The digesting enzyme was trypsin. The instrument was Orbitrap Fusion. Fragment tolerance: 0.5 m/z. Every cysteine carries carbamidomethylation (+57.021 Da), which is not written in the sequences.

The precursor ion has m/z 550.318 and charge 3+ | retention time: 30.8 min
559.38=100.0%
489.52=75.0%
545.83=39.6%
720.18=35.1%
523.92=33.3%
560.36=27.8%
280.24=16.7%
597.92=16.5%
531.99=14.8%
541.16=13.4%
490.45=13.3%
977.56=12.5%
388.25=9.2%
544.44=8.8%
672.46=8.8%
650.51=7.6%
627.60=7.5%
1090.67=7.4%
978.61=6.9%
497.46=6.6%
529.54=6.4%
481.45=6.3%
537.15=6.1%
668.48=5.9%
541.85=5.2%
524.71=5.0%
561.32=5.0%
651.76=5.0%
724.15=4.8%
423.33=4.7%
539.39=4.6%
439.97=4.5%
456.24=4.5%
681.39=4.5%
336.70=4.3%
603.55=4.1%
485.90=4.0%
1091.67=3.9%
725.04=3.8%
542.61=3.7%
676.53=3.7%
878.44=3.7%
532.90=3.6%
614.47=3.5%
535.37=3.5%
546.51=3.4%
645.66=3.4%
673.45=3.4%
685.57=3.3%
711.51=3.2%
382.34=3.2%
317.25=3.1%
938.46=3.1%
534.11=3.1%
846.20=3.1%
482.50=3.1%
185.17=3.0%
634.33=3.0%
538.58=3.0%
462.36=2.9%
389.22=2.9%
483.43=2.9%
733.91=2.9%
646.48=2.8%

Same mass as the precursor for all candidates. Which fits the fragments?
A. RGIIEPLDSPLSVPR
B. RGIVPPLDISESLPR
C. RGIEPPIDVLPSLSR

C

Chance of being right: 99%
Assigned peaks: 280.24 = y5++; 382.34 = b7++; 439.97 = b8++; 456.24 = b4; 462.36 = y4; 489.52 = b9++; 535.37 = b5-H2O; 544.44 = parent-H2O+++; 545.83 = b10++; 559.38 = y5; 560.36 = y5 M+1; 650.51 = b6; 672.46 = y6; 673.45 = y6 M+1; 878.44 = b8; 977.56 = b9; 978.61 = b9 M+1; 1090.67 = b10; 1091.67 = b10 M+1